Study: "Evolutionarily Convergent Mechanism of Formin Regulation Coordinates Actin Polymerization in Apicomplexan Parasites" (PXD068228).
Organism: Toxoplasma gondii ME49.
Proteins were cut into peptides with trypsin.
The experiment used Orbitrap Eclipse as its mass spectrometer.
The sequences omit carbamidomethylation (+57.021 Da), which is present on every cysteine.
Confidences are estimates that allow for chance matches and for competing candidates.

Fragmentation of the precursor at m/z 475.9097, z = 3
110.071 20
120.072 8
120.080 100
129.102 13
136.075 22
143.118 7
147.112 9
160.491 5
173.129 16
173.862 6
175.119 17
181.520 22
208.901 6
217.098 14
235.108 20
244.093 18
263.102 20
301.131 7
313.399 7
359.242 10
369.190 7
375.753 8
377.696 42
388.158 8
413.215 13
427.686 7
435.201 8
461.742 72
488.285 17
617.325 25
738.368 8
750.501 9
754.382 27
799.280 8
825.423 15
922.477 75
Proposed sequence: FDAGLPAHEEALR (confident, 99%)
Modifications: none
Formula: C63H96N18O20
Mass error: +1.7 ppm
Share of listed intensity explained: 72%
Bond coverage: 8 of 12
Source protein: HEAT repeat-containing protein 1 (TGME49_311030, A0A125YY44)
Protein positions: 1960-1972
Ion assignments: 120.080 (imm F) | 922.477 (y8) | 461.742 (y8++) | 377.696 (y6++) | 754.382 (y6) | 617.325 (y5) | 110.071 (imm H) | 235.108 (a2) | 263.102 (b2) | 244.093 (int. DAG) | 488.285 (y4) | 175.119 (y1) | 825.423 (y7) | 413.215 (y7++) | 359.242 (y3) | 435.201 (int. PAHE)